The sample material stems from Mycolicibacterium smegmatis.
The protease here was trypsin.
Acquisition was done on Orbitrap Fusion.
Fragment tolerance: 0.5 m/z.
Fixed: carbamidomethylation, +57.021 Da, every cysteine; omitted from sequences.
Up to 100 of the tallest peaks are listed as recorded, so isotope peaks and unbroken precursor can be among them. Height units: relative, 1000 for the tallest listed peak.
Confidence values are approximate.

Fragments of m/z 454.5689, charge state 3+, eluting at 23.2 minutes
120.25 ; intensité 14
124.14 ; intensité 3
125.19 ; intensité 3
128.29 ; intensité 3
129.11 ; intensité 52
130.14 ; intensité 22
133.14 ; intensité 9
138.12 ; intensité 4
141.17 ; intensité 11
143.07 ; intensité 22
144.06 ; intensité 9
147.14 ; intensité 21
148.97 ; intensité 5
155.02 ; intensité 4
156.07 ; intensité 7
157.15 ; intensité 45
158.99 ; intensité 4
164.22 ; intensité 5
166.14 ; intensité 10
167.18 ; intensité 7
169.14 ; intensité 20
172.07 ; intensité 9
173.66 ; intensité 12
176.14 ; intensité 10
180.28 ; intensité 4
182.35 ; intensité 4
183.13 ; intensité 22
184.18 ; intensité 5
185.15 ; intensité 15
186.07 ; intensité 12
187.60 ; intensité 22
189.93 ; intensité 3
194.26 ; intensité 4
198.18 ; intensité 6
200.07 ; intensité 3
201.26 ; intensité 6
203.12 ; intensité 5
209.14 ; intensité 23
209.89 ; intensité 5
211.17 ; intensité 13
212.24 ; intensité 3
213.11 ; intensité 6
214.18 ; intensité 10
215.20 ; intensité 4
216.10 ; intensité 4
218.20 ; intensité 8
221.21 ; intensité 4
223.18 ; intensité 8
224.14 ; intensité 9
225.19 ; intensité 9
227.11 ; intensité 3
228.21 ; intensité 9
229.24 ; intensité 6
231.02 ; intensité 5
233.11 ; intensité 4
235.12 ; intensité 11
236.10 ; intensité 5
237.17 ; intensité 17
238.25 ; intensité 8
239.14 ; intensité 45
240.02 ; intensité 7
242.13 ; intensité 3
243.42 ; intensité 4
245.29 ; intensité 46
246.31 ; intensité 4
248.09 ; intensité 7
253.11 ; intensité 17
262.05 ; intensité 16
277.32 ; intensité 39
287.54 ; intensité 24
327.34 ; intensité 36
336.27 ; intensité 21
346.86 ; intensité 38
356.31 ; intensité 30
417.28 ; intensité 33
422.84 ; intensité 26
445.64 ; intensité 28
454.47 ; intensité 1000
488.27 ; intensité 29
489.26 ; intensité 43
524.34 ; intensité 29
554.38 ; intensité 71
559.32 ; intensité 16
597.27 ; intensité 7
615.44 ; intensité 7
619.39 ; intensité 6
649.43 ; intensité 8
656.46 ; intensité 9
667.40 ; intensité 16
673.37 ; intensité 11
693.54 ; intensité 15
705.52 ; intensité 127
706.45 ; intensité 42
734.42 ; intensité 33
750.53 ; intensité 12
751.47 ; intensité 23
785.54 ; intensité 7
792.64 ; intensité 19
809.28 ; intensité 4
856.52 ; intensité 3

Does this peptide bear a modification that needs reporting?
No reportable modification.

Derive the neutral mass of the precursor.
1360.685 Da, i.e. (m/z − 1.00728) × 3.

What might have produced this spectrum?
HVHDLSNAAIER, probability 0.99

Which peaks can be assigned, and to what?
157.15 = y1-H2O; 187.60 = b3(2+); 237.17 = b2; 245.29 = b4(2+); 336.27 = b6-H2O(2+); 417.28 = y3; 488.27 = y4; 489.26 = b4; 559.32 = y5; 673.37 = y6

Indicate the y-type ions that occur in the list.
y3, y4, y5 and y6.